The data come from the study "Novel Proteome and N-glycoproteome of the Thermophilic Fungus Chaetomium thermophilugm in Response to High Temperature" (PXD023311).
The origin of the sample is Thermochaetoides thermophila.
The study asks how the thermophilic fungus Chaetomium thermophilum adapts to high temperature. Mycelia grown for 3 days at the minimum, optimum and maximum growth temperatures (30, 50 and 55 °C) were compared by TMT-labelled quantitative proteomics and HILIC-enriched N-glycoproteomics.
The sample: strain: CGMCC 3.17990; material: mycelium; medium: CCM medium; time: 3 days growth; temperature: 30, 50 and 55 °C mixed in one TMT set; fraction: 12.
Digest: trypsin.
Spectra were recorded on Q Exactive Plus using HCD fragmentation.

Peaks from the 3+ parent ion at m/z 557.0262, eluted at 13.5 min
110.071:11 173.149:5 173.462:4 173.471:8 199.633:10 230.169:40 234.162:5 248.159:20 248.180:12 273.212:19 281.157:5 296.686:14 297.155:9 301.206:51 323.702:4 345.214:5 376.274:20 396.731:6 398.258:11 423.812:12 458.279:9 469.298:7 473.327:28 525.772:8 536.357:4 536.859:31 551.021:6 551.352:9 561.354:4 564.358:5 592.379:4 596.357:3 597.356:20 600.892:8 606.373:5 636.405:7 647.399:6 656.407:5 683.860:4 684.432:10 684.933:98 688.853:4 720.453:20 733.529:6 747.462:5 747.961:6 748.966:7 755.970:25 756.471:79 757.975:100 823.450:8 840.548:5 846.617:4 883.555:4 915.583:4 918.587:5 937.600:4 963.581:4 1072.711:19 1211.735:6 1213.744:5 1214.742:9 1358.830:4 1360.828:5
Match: (tmt)-APAQPELK(tmt)K(tmt) (high, 99%)
Chemical formula: C68[13C]12H136N15[15N]3O19
Theoretical neutral mass: 1668.0543 Da
Precursor mass error: +1.5 ppm
Bonds covered: 7 of 8
Protein's organism: Chaetomium thermophilum
Observed mass: 1668.057 Da
Order not fixed by the main ion series: P5-E6
Fragment annotation: y8 2+ = 684.93; b1 = 301.21; tag ion = 230.17; y5 2+ = 536.86; b4 = 597.36; y1 = 376.27; y5 = 1072.71; a1 = 273.21; y3 2+ = 423.81; b2 = 398.26; internal PAQ = 297.16; parent-NH3 3+ = 551.35; b6 = 823.45; y6 2+ = 600.89; b3 = 469.30; y7 2+ = 636.41; y2 = 733.53; b8 2+ = 647.40; parent-H2O 3+ = 551.02; y6-NH3 2+ = 592.38; y3 = 846.62